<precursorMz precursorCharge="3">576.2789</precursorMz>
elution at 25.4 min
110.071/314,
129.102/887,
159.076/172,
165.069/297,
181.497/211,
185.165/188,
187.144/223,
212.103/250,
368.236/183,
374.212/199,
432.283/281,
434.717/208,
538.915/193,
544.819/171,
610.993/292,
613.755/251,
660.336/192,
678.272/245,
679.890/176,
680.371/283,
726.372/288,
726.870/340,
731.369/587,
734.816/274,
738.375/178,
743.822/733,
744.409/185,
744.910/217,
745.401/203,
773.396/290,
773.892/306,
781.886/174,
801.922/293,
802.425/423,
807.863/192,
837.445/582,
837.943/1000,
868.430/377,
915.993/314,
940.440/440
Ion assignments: 110.071 -> immonium H | 212.103 -> b2-CH4SO | 434.717 -> y7 2+ | 660.336 -> y5 | 726.372 -> y13 2+ | 726.870 -> y13 2+ isotope | 731.369 -> y6 | 781.886 -> y14-NH3 2+ | 868.430 -> y7
Match: M[Oxidation]QAEQAALHAEVEQR
Assignment confidence: fairly high
Modified residues: oxidation on M1 | Molecular formula: C70H115N23O26S | Theoretical neutral mass: 1725.8104 Da | Precursor error: +2.6 ppm | Bonds covered: 4 of 14 | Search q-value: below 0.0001 | Protein match: TLC domain-containing protein (TGME49_243760, S8GPK0) | Protein's organism: Toxoplasma gondii | Precursor neutral mass: 1725.815 Da

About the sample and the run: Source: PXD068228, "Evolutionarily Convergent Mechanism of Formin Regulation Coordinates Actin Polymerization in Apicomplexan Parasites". Sample from Toxoplasma gondii ME49. Enzyme: trypsin. MS instrument: Orbitrap Eclipse.